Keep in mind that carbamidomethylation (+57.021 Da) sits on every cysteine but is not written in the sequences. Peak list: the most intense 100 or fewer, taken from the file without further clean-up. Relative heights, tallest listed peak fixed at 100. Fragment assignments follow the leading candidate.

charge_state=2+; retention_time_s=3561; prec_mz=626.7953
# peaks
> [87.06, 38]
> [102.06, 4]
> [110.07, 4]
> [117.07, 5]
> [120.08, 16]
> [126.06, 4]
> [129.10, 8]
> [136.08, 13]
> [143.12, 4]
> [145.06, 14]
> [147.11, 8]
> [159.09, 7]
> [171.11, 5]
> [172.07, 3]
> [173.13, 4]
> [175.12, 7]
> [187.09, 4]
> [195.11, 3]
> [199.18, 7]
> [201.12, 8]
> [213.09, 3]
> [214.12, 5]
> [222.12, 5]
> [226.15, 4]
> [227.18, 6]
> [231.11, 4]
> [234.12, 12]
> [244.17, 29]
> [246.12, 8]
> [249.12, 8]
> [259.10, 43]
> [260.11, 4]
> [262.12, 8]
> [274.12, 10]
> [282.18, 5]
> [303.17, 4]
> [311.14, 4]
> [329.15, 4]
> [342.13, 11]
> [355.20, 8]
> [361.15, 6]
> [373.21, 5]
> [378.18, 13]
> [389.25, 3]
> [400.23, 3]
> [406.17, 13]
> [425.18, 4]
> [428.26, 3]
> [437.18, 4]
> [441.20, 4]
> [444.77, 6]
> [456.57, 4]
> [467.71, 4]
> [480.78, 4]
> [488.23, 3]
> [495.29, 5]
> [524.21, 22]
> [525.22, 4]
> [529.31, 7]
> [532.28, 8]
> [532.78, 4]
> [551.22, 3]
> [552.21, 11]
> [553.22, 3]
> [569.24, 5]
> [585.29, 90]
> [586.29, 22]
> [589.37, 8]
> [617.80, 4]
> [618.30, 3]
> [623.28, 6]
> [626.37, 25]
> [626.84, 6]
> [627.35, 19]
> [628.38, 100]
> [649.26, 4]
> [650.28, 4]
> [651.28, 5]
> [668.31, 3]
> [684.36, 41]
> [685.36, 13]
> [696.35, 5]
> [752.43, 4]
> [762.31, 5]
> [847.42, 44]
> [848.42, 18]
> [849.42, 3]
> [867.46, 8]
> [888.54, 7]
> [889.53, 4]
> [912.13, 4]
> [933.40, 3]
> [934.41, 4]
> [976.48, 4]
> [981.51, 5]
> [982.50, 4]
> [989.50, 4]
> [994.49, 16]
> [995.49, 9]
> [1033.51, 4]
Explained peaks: 147.11 (y1), 244.17 (y2), 373.21 (y3), 488.23 (y4), 585.29 (y5), 684.36 (y6), 847.42 (y7), 994.49 (y8), 145.06 (b2), 259.10 (b3), 406.17 (b4), 569.24 (b5), 668.31 (b6), 129.10 (y1-H2O), 226.15 (y2-H2O), 355.20 (y3-H2O), 976.48 (y8-H2O), 551.22 (b5-H2O), 552.21 (b5-NH3), 651.28 (b6-NH3), 117.07 (a2), 231.11 (a3), 378.18 (a4), 617.80 (p-H2O++), 172.07 (internal GN), 213.09 (internal PD), 234.12 (internal NF-CO), 262.12 (internal NF), 311.14 (internal FY), 342.13 (internal PDE), 425.18 (internal NFY), 441.20 (internal VPDE), 87.06 (immonium N), 102.06 (immonium E), 120.08 (immonium F), 136.08 (immonium Y), 260.11 (b3 13C), 553.22 (b5-NH3 13C), 586.29 (y5 13C), 618.30 (p-H2O++ 13C), 685.36 (y6 13C), 848.42 (y7 13C), 995.49 (y8 13C)
Peptide matches:
#1 SGNFYVPDEPK (99%)
Chemical formula: C57H81N13O19 | Calculated monoisotopic mass: 1251.5772 Da | Precursor mass error: -0.9 ppm | Intensity explained: 57% | From protein: Large ribosomal subunit protein uL30 (WBGene00094465, A0A2A6BUE6) | Position in protein: 74-84 | Taxon: Pristionchus pacificus | Precursor neutral mass: 1251.576 Da | Stretches of unproven order: S1-G2

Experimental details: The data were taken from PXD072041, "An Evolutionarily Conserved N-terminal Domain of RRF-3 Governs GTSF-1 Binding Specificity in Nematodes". Species in the dataset: Caenorhabditis briggsae and Pristionchus pacificus. The sample: material: whole animals (gravid adults); genotype: wild type; treatment: IgG control (rabbit IgG); time: adult; extract: immunoprecipitation. Digest: trypsin. Note that the data were acquired on Q Exactive Plus with HCD fragmentation.